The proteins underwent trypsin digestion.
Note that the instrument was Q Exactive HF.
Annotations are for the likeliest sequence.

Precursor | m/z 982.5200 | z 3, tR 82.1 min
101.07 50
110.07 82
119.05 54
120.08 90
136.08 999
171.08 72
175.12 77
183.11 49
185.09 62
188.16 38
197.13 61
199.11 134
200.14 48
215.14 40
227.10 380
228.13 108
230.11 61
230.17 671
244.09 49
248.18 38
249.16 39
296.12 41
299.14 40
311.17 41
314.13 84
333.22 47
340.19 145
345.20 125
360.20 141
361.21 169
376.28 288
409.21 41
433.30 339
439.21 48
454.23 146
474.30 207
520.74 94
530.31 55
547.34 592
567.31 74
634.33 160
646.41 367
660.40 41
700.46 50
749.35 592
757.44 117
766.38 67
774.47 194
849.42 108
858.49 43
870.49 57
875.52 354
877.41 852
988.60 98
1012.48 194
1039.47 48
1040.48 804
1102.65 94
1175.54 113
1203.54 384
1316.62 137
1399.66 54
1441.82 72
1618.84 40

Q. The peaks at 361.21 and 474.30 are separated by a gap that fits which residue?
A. Peak-to-peak difference 113.09; matches leucine or isoleucine (L/I), residue mass 113.08.

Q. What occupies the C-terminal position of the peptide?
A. The residue is lysine (K).

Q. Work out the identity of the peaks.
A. Y immonium = 136.08; b5 = 877.41; b6 = 1040.48; cleaved tag = 230.17; y3 = 547.34; b4 = 749.35; b7 = 1203.54; int. PE = 227.10; y4 = 646.41; y6 = 875.52; y2 = 433.30; y1 = 376.28; b2 = 474.30; a6 = 1012.48; y5 = 774.47; b1 = 361.21; b3 = 634.33; int. PELN = 454.23; int. PEL = 340.19; b8 = 1316.62; int. PE-28 = 199.11; y5-17 = 757.44; a7 = 1175.54; int. LN = 228.13; a5 = 849.42; y7 = 988.60; y8 = 1102.65; int. SPE = 314.13; int. PELNL = 567.31; y11 = 1441.82; int. SP = 185.09; int. TQ = 230.11; int. LT-18 = 197.13; y3-17 = 530.31; b9-18 = 1399.66; Q immonium = 101.07; int. DQ = 244.09; int. LN-28 = 200.14; a1 = 333.22; y6-17 = 858.49; int. SPE-18 = 296.12; int. LT = 215.14

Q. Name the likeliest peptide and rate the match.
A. [TMT6plex]-MLC[Carbamidomethyl]DQYYLTSPELNLTQVNGK[TMT6plex]
ID confidence: high
Alternative assignments: none close

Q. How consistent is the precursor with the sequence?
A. The error is +10.2 ppm relative to the theoretical m/z of 982.5099.

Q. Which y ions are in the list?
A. y1, y2, y3, y4, y5, y6, y7, y8 and y11.

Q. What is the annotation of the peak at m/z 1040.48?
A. m/z 1040.48 represents b6, namely the first 6 residues (MLCDQY), charge 1+.